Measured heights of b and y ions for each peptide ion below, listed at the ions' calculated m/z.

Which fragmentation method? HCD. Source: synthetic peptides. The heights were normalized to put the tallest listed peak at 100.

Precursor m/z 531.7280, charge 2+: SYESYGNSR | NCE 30
175.119|5% "y1"
251.103|48% "b2"
262.151|4% "y2"
298.643|4% "y5^2"
376.194|4% "y3"
380.145|12% "b3"
433.215|38% "y4"
467.177|3% "b4"
488.212|1% "y8^2"
596.279|31% "y5"
683.311|86% "y6"
812.353|100% "y7"

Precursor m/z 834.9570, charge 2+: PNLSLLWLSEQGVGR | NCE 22
175.119|6% "y1"
212.103|19% "b2"
232.140|31% "y2"
325.187|25% "b3"
331.209|5% "y3"
388.230|22% "y4"
412.219|17% "b4"
516.289|13% "y5"
525.303|26% "b5"
638.387|58% "b6"
645.331|19% "y6"
729.409|2% "y13^2"
732.363|80% "y7"
786.431|2% "y14^2"
824.466|35% "b7"
845.448|68% "y8"
937.551|40% "b8"
1024.583|11% "b9"
1031.527|100% "y9"
1144.611|54% "y10"
1153.625|6% "b10"
1257.695|22% "y11"
1281.684|8% "b11"
1338.705|2% "b12"
1344.727|24% "y12"
1437.774|17% "b13"
1457.811|10% "y13"
1494.795|3% "b14"

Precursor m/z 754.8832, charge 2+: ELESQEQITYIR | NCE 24
175.119|32% "y1"
243.134|36% "b2"
288.203|29% "y2"
372.177|21% "b3"
451.266|49% "y3"
459.209|5% "b4"
525.783|6% "y8^2"
552.314|100% "y4"
569.299|9% "y9^2"
587.267|7% "b5"
633.820|11% "y10^2"
665.398|43% "y5"
690.362|4% "y11^2"
716.310|8% "b6"
793.457|48% "y6"
844.368|6% "b7"
922.499|62% "y7"
957.452|7% "b8"
1050.558|23% "y8"
1058.500|3% "b9"
1137.590|56% "y9"
1221.563|1% "b10"
1266.632|26% "y10"
1334.647|1% "b11"

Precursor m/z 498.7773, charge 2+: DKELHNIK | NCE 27
147.113|36% "y1"
244.129|25% "b2"
260.197|15% "y2"
369.182|8% "b6^2"
373.172|21% "b3"
374.240|23% "y3"
425.725|7% "b7^2"
441.264|96% "y7^2"
486.256|15% "b4"
511.299|39% "y4"
623.315|23% "b5"
624.383|39% "y5"
737.358|5% "b6"
753.425|100% "y6"
850.442|30% "b7"

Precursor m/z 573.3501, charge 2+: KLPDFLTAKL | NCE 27
132.102|1% "y1"
242.186|24% "b2"
260.197|6% "y2"
331.234|2% "y3"
432.282|4% "y4"
452.761|25% "y8^2"
454.266|4% "b4"
507.803|3% "b9^2"
509.303|6% "y9^2"
545.366|2% "y5"
601.334|1% "b5"
692.434|8% "y6"
714.419|2% "b6"
807.461|2% "y7"
815.466|4% "b7"
886.503|18% "b8"
904.514|100% "y8"
1014.598|1% "b9"
1017.598|12% "y9"

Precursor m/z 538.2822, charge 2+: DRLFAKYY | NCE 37
182.081|27% "y1"
272.135|10% "b2"
345.145|25% "y2"
366.214|2% "b6^2"
385.219|7% "b3"
447.745|35% "b7^2"
473.239|2% "y3"
532.288|21% "b4"
544.277|1% "y4"
603.325|60% "b5"
731.420|100% "b6"
894.483|4% "b7"

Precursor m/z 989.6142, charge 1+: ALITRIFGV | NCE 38
185.128|100% "b2"
298.213|67% "b3"
322.176|10% "y3"
399.260|35% "b4"
555.361|90% "b5"
591.361|12% "y5"
668.445|10% "b6"
692.409|10% "y6"
815.514|12% "b7"
872.535|15% "b8"

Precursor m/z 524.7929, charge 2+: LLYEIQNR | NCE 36
175.119|10% "y1"
227.175|22% "b2"
289.162|6% "y2"
390.239|2% "b3"
417.220|15% "y3"
519.281|1% "b4"
530.305|44% "y4"
659.347|41% "y5"
822.410|100% "y6"
935.495|15% "y7"

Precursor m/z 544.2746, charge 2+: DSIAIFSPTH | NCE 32
156.077|40% "y1"
203.066|18% "b2"
257.124|11% "y2"
316.150|62% "b3"
351.184|4% "y6^2"
354.177|100% "y3"
387.187|73% "b4"
441.209|55% "y4"
443.245|1% "y8^2"
500.271|6% "b5"
588.278|82% "y5"
701.362|53% "y6"
772.399|77% "y7"
885.483|4% "y8"